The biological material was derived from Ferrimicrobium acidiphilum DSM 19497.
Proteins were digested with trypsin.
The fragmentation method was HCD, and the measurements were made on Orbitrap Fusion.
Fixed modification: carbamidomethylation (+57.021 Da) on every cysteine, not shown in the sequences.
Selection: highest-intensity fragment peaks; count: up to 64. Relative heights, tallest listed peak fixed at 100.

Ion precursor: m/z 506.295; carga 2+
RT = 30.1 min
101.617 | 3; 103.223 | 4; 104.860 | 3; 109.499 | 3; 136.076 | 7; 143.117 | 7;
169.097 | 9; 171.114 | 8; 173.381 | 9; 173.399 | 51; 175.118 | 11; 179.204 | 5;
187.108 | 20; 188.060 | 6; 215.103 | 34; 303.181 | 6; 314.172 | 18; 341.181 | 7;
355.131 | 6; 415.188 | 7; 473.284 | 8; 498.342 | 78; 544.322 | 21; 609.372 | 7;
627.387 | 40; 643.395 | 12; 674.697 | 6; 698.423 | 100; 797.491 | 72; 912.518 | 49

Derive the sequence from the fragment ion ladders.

The precursor ion at m/z 506.295 carries charge 2+, so its neutral mass is 1010.575 Da.

y ladder as read from the C-terminus, with water plus a proton (19.018) as the base:
y1 175.118: +156.100 = R
y ion 498.342: +323.224 = a gap (residues unknown)
y ion 627.387: +129.045 = E
y ion 698.423: +71.036 = A
y ion 797.491: +99.068 = V
y ion 912.518: +115.027 = D
How far from the last y ion to MH+? 99.06 = V

b ions, from the N-terminus, starting at a proton (1.007):
b2 215.103: +214.096 = a gap (could be D + V, in either order)
b3 314.172: +99.069 = V

That gives VDVAE[gap 323.224]R; these steps do not settle the rest.

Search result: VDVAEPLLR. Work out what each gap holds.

PLL weighs 323.221, for the gap of 323.224.
Calculated mass 1010.576 Da; observed 1010.575 Da.

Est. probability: 0.99
Assigned peaks: 175.118 (y1) | 498.342 (y4) | 627.387 (y5) | 698.423 (y6) | 797.491 (y7) | 912.518 (y8) | 215.103 (b2) | 314.172 (b3) | 609.372 (y5-H2O) | 187.108 (a2) | 143.117 (VA-CO internal) | 171.114 (VA internal)